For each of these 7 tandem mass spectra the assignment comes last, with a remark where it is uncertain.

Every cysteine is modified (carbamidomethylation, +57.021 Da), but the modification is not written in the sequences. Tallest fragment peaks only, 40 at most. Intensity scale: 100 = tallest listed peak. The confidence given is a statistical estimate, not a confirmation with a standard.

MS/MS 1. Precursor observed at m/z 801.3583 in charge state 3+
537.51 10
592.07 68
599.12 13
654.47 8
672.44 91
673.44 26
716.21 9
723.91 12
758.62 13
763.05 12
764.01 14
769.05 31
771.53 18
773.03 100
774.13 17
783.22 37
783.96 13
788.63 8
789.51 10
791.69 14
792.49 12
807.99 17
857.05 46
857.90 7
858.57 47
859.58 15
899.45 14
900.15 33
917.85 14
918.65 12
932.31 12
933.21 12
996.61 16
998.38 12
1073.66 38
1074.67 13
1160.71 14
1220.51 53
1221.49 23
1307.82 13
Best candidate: not identified

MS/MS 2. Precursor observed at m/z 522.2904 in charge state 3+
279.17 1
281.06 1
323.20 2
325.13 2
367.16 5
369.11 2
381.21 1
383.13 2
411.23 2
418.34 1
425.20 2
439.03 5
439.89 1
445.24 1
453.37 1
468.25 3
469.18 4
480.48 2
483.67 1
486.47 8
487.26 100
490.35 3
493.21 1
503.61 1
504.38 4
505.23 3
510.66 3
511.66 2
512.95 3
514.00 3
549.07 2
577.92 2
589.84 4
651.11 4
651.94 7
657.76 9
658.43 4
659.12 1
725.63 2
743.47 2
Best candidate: none found

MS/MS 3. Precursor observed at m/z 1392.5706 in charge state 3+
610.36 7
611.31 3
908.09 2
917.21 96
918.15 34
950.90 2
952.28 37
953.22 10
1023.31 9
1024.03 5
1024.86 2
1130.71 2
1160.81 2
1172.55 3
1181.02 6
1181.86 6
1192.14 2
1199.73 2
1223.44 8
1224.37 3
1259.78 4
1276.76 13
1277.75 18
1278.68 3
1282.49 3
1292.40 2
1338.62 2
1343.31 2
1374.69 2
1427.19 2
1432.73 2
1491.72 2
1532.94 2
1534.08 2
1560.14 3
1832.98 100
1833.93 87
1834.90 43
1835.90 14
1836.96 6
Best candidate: unassigned

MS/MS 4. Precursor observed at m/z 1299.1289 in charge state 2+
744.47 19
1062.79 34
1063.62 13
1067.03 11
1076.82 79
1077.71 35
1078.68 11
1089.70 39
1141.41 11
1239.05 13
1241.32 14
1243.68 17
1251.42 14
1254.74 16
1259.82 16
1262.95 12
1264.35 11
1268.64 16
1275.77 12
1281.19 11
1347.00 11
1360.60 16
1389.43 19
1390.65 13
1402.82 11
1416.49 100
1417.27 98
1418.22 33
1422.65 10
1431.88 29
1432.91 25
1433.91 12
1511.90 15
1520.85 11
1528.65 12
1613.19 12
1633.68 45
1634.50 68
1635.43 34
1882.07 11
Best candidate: no confident match

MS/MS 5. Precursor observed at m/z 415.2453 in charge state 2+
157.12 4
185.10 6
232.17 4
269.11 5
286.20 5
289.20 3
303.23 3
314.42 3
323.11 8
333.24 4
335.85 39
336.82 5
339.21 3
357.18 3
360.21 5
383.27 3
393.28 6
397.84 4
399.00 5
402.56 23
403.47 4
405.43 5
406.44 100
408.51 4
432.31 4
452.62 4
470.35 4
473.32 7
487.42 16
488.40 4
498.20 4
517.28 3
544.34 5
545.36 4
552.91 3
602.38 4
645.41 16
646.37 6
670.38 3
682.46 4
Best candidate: ALTALQGR, 0.80
Explained peaks: 232.17 (y2) | 360.21 (y3) | 473.32 (y4) | 544.34 (y5) | 645.41 (y6) | 185.10 (b2) | 286.20 (b3) | 357.18 (b4) | 470.35 (b5) | 339.21 (b4-H2O) | 406.44 (prec-H2O^2) | 646.37 (y6 13C)

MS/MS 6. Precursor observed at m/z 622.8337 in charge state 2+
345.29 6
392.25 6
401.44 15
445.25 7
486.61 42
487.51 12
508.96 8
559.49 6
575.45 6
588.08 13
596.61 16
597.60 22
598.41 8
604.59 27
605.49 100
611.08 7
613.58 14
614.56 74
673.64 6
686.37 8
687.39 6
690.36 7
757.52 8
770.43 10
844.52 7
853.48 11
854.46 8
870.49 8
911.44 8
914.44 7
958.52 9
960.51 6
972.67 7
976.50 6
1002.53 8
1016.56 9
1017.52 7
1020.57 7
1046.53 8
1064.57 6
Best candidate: MGGELPTAITVR, 0.25; alternatively VQGAMRRAAER, 0.10
Explained peaks for the first candidate: 559.49 (y5) | 757.52 (y7) | 686.37 (b7) | 853.48 (y8-NH3 or b9-NH3) | 870.49 (b9 or y8)

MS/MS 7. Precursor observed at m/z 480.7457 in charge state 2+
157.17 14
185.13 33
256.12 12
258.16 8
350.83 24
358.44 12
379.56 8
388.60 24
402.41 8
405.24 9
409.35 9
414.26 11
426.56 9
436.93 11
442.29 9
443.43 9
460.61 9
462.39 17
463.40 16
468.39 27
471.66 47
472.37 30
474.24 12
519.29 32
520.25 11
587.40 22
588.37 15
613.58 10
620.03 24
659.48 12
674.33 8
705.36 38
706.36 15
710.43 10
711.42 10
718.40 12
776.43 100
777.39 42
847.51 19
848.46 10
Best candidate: IAAWNTER, 0.85
Intensity explained: 54%
Backbone bonds with an ion: 5 of 7
Protein's organism: Chlamydomonas reinhardtii
Explained peaks: 405.24 (y3) | 519.29 (y4) | 705.36 (y5) | 776.43 (y6) | 847.51 (y7) | 185.13 (b2) | 256.12 (b3) | 442.29 (b4) | 379.56 (y6-H2O^2) | 414.26 (a4) | 157.17 (a2 or y1-H2O) | 471.66 (prec-H2O^2) | 520.25 (y4 13C) | 706.36 (y5 13C) | 777.39 (y6 13C) | 848.46 (y7 13C)

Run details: This sample is of Chlamydomonas reinhardtii origin. Sample details: run type: fraction series; strain: UTEX 2337 (cell wall-less); material: whole cells; extract: nuclear extract (CelLytic PN kit); method: size exclusion fractionation (BioSep-SEC-s4000), Orbitrap Fusion; fraction: 34. Proteolytic enzyme: trypsin. Expect fragment mass errors of up to 0.5 m/z.